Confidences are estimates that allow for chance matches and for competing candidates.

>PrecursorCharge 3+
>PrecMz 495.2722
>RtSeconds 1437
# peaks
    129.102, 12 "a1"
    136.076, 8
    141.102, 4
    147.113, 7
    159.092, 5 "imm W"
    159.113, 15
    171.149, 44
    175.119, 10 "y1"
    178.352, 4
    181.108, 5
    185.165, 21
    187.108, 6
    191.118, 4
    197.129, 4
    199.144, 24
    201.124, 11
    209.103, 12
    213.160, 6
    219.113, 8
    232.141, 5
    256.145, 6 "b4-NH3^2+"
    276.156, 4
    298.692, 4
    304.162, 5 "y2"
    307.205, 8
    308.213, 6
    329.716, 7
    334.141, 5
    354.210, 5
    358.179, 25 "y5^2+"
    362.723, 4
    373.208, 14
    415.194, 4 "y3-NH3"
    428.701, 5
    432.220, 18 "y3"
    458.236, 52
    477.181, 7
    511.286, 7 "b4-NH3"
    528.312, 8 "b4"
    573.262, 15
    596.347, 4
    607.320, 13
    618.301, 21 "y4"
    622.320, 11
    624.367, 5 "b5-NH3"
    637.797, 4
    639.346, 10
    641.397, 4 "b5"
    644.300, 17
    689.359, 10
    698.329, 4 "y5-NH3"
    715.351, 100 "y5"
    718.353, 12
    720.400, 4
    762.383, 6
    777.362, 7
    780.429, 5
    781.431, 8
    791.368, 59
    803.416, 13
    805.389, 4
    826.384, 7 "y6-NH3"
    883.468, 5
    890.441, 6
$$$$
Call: [Carbamyl]-LKKDIQPWQER
ID confidence: very weak, 30%
Other contenders: LKK[Carbamyl]DIQPWQER [very weak, 30%]; LK[Carbamyl]KDIQPWQER [very weak, 25%]
The doubt is over which residue is modified.
Organism: Arabidopsis thaliana

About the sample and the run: Sample organism: Arabidopsis thaliana. Peptides were produced with trypsin as the protease. Fragment spectra were generated by HCD and measured on Orbitrap Fusion Lumos.